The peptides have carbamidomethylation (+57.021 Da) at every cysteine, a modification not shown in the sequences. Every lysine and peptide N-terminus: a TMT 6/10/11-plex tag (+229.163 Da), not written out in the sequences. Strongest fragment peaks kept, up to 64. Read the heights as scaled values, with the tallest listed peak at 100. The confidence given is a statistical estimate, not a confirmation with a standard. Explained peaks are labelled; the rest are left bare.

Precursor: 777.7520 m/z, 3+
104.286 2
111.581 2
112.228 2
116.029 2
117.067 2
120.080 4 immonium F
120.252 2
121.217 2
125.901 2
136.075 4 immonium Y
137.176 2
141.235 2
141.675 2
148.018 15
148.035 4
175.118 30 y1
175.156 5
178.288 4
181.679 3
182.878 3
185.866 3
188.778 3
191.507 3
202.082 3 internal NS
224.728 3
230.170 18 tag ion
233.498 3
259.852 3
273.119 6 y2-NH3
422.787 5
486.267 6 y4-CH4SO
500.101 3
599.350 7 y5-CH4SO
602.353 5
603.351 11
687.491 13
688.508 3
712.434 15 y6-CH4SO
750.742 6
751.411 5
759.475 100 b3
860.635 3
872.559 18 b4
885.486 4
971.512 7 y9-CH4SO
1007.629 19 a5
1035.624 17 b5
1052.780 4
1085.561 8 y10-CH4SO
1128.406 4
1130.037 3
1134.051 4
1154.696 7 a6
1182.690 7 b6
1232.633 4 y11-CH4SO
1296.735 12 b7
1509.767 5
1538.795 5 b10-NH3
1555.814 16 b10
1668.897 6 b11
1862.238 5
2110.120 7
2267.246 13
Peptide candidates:
1. KGDIYFNSGDLLM[Oxidation]IDR: 99%
Chemical formula: C98[13C]8H169N23[15N]2O31S; Calculated mass: 2330.2346 Da; Bond coverage: 8 of 15; Source protein: Long-chain fatty acid transport protein 2 (Slc27a2, O35488); Protein positions: 456-471; Organism: Mus musculus; Neutral mass: 2330.234 Da; Order taken from the database: K1-D3, S8-D10, L12-D15

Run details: The sample was taken from Mus musculus. Ex vivo enhanced RNA interactome capture (eRIC) was used to define the RNA-bound proteomes of mouse brain, kidney and liver, comparing UV-crosslinked organ cryosections with non-crosslinked controls and with the total proteome input. The sample: strain: C57BL/6J; genotype: wild type. Proteins were subjected to digestion with trypsin. The experiment used Orbitrap Fusion Lumos as its mass spectrometer.